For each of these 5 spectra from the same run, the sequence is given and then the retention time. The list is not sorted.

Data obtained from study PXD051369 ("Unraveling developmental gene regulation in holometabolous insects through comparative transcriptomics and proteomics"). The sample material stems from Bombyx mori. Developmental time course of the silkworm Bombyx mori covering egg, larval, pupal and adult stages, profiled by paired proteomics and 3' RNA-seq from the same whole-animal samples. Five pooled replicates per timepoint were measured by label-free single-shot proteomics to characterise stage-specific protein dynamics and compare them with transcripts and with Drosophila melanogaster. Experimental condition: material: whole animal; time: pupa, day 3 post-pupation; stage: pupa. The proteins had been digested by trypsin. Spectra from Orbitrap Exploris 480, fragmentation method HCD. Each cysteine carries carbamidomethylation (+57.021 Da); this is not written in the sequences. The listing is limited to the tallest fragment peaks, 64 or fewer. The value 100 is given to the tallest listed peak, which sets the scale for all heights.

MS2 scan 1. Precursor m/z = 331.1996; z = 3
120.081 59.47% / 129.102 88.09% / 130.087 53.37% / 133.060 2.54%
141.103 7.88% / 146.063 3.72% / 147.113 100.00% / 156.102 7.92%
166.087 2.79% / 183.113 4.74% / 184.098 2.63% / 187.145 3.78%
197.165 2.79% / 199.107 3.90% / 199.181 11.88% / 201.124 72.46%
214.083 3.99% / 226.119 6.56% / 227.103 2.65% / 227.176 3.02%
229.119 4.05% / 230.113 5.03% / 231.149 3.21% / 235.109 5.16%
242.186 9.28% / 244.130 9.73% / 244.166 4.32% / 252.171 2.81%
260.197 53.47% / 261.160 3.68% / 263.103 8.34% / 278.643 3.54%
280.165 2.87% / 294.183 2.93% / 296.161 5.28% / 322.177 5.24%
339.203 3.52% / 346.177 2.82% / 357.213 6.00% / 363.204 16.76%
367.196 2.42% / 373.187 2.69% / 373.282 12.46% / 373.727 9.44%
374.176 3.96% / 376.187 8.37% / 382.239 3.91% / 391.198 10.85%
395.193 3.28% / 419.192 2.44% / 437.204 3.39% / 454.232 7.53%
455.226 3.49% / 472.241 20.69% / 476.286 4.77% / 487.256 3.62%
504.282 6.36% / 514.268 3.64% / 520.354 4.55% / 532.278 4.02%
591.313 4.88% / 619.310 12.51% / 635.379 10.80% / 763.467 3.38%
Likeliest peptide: DIKDFLIK
Probability correct: 0.99
What each peak is:
120.081 59.47% "Imm-F" / 129.102 88.09% "y1-H2O" / 130.087 53.37% "y1-NH3" / 133.060 2.54% "n/a"
141.103 7.88% "n/a" / 146.063 3.72% "n/a" / 147.113 100.00% "y1" / 156.102 7.92% "n/a"
166.087 2.79% "n/a" / 183.113 4.74% "n/a" / 184.098 2.63% "n/a" / 187.145 3.78% "y3^2"
197.165 2.79% "n/a" / 199.107 3.90% "n/a" / 199.181 11.88% "int. LI-CO" / 201.124 72.46% "a2"
214.083 3.99% "n/a" / 226.119 6.56% "n/a" / 227.103 2.65% "n/a" / 227.176 3.02% "int. LI"
229.119 4.05% "b2" / 230.113 5.03% "n/a" / 231.149 3.21% "n/a" / 235.109 5.16% "int. DF-CO"
242.186 9.28% "y2-H2O" / 244.130 9.73% "int. KD" / 244.166 4.32% "n/a" / 252.171 2.81% "n/a"
260.197 53.47% "y2" / 261.160 3.68% "int. FL" / 263.103 8.34% "int. DF" / 278.643 3.54% "n/a"
280.165 2.87% "n/a" / 294.183 2.93% "n/a" / 296.161 5.28% "n/a" / 322.177 5.24% "n/a"
339.203 3.52% "b3-H2O" / 346.177 2.82% "n/a" / 357.213 6.00% "b3" / 363.204 16.76% "n/a"
367.196 2.42% "n/a" / 373.187 2.69% "n/a" / 373.282 12.46% "y3" / 373.727 9.44% "y6-NH3^2"
374.176 3.96% "n/a" / 376.187 8.37% "int. DFL" / 382.239 3.91% "y6^2" / 391.198 10.85% "int. KDF"
395.193 3.28% "n/a" / 419.192 2.44% "n/a" / 437.204 3.39% "n/a" / 454.232 7.53% "b4-H2O"
455.226 3.49% "n/a" / 472.241 20.69% "b4" / 476.286 4.77% "n/a" / 487.256 3.62% "n/a"
504.282 6.36% "int. IKDF" / 514.268 3.64% "n/a" / 520.354 4.55% "y4" / 532.278 4.02% "n/a"
591.313 4.88% "a5" / 619.310 12.51% "b5" / 635.379 10.80% "y5" / 763.467 3.38% "y6"
Retention time: 83.1 min

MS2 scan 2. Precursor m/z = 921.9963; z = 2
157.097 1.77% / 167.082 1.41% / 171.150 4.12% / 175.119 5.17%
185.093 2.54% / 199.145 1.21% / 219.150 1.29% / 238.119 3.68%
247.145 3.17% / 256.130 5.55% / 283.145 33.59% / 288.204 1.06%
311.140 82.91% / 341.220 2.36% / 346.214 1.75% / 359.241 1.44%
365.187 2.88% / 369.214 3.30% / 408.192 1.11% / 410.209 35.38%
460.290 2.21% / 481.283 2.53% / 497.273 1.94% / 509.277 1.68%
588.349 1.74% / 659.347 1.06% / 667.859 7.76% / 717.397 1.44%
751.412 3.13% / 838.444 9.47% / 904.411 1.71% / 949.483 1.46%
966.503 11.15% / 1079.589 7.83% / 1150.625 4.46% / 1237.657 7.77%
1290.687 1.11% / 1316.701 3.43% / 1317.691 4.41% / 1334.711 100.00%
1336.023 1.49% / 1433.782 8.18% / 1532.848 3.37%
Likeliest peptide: YFVVPSALQSYQTALR
Probability correct: 0.99
What each peak is:
157.097 1.77% "int. PS-CO" / 167.082 1.41% "int. PS-H2O" / 171.150 4.12% "int. VV-CO" / 175.119 5.17% "y1"
185.093 2.54% "int. PS" / 199.145 1.21% "int. VV" / 219.150 1.29% "int. FV-CO" / 238.119 3.68% "int. PSA-H2O"
247.145 3.17% "int. FV" / 256.130 5.55% "int. PSA" / 283.145 33.59% "a2" / 288.204 1.06% "y2"
311.140 82.91% "b2" / 341.220 2.36% "n/a" / 346.214 1.75% "int. FVV" / 359.241 1.44% "y3"
365.187 2.88% "n/a" / 369.214 3.30% "int. PSAL" / 408.192 1.11% "n/a" / 410.209 35.38% "b3"
460.290 2.21% "y4" / 481.283 2.53% "a4" / 497.273 1.94% "int. PSALQ" / 509.277 1.68% "b4"
588.349 1.74% "y5" / 659.347 1.06% "y12-NH3^2" / 667.859 7.76% "y12^2" / 717.397 1.44% "y13^2"
751.412 3.13% "y6" / 838.444 9.47% "y7" / 904.411 1.71% "n/a" / 949.483 1.46% "y8-NH3"
966.503 11.15% "y8" / 1079.589 7.83% "y9" / 1150.625 4.46% "y10" / 1237.657 7.77% "y11"
1290.687 1.11% "n/a" / 1316.701 3.43% "y12-H2O" / 1317.691 4.41% "y12-NH3" / 1334.711 100.00% "y12"
1336.023 1.49% "n/a" / 1433.782 8.18% "y13" / 1532.848 3.37% "y14"
Retention time: 105.0 min

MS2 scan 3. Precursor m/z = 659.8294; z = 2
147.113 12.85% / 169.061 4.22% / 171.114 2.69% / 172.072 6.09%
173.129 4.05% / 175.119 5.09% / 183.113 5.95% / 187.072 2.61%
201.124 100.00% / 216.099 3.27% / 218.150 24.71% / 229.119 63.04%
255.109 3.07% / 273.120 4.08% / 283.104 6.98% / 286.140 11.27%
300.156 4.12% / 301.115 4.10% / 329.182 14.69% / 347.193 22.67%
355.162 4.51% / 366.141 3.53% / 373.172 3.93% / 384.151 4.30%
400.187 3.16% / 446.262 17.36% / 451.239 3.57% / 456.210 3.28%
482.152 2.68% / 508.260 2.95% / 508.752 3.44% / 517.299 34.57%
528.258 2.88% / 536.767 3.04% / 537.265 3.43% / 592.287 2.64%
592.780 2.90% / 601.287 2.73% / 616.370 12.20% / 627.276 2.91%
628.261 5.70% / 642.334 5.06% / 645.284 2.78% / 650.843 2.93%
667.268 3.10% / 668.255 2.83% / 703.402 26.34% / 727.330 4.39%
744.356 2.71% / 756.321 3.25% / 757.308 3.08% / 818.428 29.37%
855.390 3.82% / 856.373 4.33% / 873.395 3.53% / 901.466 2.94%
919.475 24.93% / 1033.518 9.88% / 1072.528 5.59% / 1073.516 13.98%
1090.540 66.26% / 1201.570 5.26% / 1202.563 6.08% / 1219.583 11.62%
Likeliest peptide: VEGNTDSVAVEAK
Probability correct: 0.99
What each peak is:
147.113 12.85% "y1" / 169.061 4.22% "int. EG-H2O" / 171.114 2.69% "int. VA" / 172.072 6.09% "int. GN"
173.129 4.05% "n/a" / 175.119 5.09% "n/a" / 183.113 5.95% "n/a" / 187.072 2.61% "int. EG"
201.124 100.00% "a2" / 216.099 3.27% "int. NT" / 218.150 24.71% "y2" / 229.119 63.04% "b2"
255.109 3.07% "int. GNT-H2O" / 273.120 4.08% "int. GNT" / 283.104 6.98% "int. EGN-H2O" / 286.140 11.27% "b3"
300.156 4.12% "int. AVE" / 301.115 4.10% "int. EGN" / 329.182 14.69% "y3-H2O" / 347.193 22.67% "y3"
355.162 4.51% "n/a" / 366.141 3.53% "n/a" / 373.172 3.93% "int. DSVA" / 384.151 4.30% "n/a"
400.187 3.16% "b4" / 446.262 17.36% "y4" / 451.239 3.57% "y9-H2O^2" / 456.210 3.28% "n/a"
482.152 2.68% "n/a" / 508.260 2.95% "y10-H2O^2" / 508.752 3.44% "y10-NH3^2" / 517.299 34.57% "y5"
528.258 2.88% "n/a" / 536.767 3.04% "y11-H2O^2" / 537.265 3.43% "y11-NH3^2" / 592.287 2.64% "n/a"
592.780 2.90% "n/a" / 601.287 2.73% "y12-H2O^2" / 616.370 12.20% "y6" / 627.276 2.91% "n/a"
628.261 5.70% "n/a" / 642.334 5.06% "n/a" / 645.284 2.78% "n/a" / 650.843 2.93% "n/a"
667.268 3.10% "n/a" / 668.255 2.83% "n/a" / 703.402 26.34% "y7" / 727.330 4.39% "n/a"
744.356 2.71% "n/a" / 756.321 3.25% "n/a" / 757.308 3.08% "n/a" / 818.428 29.37% "y8"
855.390 3.82% "b9-H2O" / 856.373 4.33% "b9-NH3" / 873.395 3.53% "b9" / 901.466 2.94% "y9-H2O"
919.475 24.93% "y9" / 1033.518 9.88% "y10" / 1072.528 5.59% "y11-H2O" / 1073.516 13.98% "y11-NH3"
1090.540 66.26% "y11" / 1201.570 5.26% "y12-H2O" / 1202.563 6.08% "y12-NH3" / 1219.583 11.62% "y12"
Retention time: 37.0 min

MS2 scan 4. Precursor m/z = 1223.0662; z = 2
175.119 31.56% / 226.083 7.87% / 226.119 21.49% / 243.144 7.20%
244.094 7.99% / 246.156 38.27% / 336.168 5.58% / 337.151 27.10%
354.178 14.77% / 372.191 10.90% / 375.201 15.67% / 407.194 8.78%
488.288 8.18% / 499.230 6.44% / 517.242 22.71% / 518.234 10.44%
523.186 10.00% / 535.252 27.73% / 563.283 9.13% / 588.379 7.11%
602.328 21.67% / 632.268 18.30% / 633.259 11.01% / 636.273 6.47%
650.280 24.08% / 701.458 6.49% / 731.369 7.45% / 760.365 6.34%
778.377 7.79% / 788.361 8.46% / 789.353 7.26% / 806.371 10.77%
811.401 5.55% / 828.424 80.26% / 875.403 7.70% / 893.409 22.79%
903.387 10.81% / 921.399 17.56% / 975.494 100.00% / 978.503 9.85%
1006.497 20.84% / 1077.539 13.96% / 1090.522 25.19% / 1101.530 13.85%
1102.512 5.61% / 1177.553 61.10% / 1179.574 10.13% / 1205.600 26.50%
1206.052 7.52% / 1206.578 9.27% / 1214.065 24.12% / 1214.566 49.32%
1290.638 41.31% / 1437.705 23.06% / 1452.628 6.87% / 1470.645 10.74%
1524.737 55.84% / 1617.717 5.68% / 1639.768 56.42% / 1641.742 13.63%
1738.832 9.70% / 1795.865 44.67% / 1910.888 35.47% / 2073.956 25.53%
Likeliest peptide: ENKYDGVDSFLSDFPENLEAR
Probability correct: 0.99
What each peak is:
175.119 31.56% "y1" / 226.083 7.87% "b2-H2O" / 226.119 21.49% "n/a" / 243.144 7.20% "int. NK"
244.094 7.99% "b2" / 246.156 38.27% "y2" / 336.168 5.58% "n/a" / 337.151 27.10% "n/a"
354.178 14.77% "b3-H2O" / 372.191 10.90% "b3" / 375.201 15.67% "y3" / 407.194 8.78% "int. KYD"
488.288 8.18% "y4" / 499.230 6.44% "n/a" / 517.242 22.71% "b4-H2O" / 518.234 10.44% "n/a"
523.186 10.00% "n/a" / 535.252 27.73% "b4" / 563.283 9.13% "n/a" / 588.379 7.11% "n/a"
602.328 21.67% "y5" / 632.268 18.30% "b5-H2O" / 633.259 11.01% "b5-NH3" / 636.273 6.47% "n/a"
650.280 24.08% "b5" / 701.458 6.49% "n/a" / 731.369 7.45% "y6" / 760.365 6.34% "n/a"
778.377 7.79% "a7" / 788.361 8.46% "b7-H2O" / 789.353 7.26% "b7-NH3" / 806.371 10.77% "b7"
811.401 5.55% "y7-NH3" / 828.424 80.26% "y7" / 875.403 7.70% "n/a" / 893.409 22.79% "a8"
903.387 10.81% "b8-H2O" / 921.399 17.56% "b8" / 975.494 100.00% "y8" / 978.503 9.85% "n/a"
1006.497 20.84% "n/a" / 1077.539 13.96% "n/a" / 1090.522 25.19% "y9" / 1101.530 13.85% "y19^2"
1102.512 5.61% "n/a" / 1177.553 61.10% "y10" / 1179.574 10.13% "n/a" / 1205.600 26.50% "n/a"
1206.052 7.52% "n/a" / 1206.578 9.27% "n/a" / 1214.065 24.12% "precursor-H2O^2" / 1214.566 49.32% "precursor-NH3^2"
1290.638 41.31% "y11" / 1437.705 23.06% "y12" / 1452.628 6.87% "b13-H2O" / 1470.645 10.74% "b13"
1524.737 55.84% "y13" / 1617.717 5.68% "b14" / 1639.768 56.42% "y14" / 1641.742 13.63% "n/a"
1738.832 9.70% "y15" / 1795.865 44.67% "y16" / 1910.888 35.47% "y17" / 2073.956 25.53% "y18"
Retention time: 107.2 min

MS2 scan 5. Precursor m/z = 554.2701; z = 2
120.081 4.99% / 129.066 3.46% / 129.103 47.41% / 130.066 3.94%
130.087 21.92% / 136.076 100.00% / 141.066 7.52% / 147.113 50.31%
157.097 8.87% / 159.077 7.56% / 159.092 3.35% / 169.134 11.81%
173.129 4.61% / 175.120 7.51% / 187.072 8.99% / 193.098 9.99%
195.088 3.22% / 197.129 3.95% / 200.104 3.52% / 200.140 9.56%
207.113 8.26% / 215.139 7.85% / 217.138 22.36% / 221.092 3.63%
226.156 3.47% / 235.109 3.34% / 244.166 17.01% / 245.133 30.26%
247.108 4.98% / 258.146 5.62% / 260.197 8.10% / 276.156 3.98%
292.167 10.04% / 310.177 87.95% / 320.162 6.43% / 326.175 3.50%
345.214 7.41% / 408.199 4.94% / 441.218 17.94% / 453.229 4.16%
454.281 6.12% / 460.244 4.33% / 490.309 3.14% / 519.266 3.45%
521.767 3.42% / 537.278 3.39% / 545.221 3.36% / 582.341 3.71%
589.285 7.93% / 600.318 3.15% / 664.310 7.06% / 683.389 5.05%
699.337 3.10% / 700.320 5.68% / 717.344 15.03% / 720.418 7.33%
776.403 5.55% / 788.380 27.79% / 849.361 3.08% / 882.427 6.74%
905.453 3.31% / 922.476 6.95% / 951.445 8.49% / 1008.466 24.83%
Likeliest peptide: VGYAQEDTPK
Probability correct: 0.99
What each peak is:
120.081 4.99% "n/a" / 129.066 3.46% "n/a" / 129.103 47.41% "a2" / 130.066 3.94% "n/a"
130.087 21.92% "y1-NH3" / 136.076 100.00% "Imm-Y" / 141.066 7.52% "n/a" / 147.113 50.31% "y1"
157.097 8.87% "b2" / 159.077 7.56% "n/a" / 159.092 3.35% "n/a" / 169.134 11.81% "n/a"
173.129 4.61% "n/a" / 175.120 7.51% "n/a" / 187.072 8.99% "n/a" / 193.098 9.99% "int. GY-CO"
195.088 3.22% "n/a" / 197.129 3.95% "n/a" / 200.104 3.52% "int. AQ" / 200.140 9.56% "n/a"
207.113 8.26% "int. YA-CO" / 215.139 7.85% "n/a" / 217.138 22.36% "n/a" / 221.092 3.63% "int. GY"
226.156 3.47% "y2-H2O" / 235.109 3.34% "int. YA" / 244.166 17.01% "y2" / 245.133 30.26% "n/a"
247.108 4.98% "n/a" / 258.146 5.62% "n/a" / 260.197 8.10% "n/a" / 276.156 3.98% "n/a"
292.167 10.04% "a3" / 310.177 87.95% "n/a" / 320.162 6.43% "b3" / 326.175 3.50% "n/a"
345.214 7.41% "y3" / 408.199 4.94% "n/a" / 441.218 17.94% "n/a" / 453.229 4.16% "n/a"
454.281 6.12% "n/a" / 460.244 4.33% "y4" / 490.309 3.14% "n/a" / 519.266 3.45% "n/a"
521.767 3.42% "n/a" / 537.278 3.39% "n/a" / 545.221 3.36% "n/a" / 582.341 3.71% "n/a"
589.285 7.93% "y5" / 600.318 3.15% "n/a" / 664.310 7.06% "n/a" / 683.389 5.05% "n/a"
699.337 3.10% "y6-H2O" / 700.320 5.68% "y6-NH3" / 717.344 15.03% "y6" / 720.418 7.33% "n/a"
776.403 5.55% "n/a" / 788.380 27.79% "y7" / 849.361 3.08% "n/a" / 882.427 6.74% "n/a"
905.453 3.31% "n/a" / 922.476 6.95% "n/a" / 951.445 8.49% "y8" / 1008.466 24.83% "y9"
Retention time: 32.8 min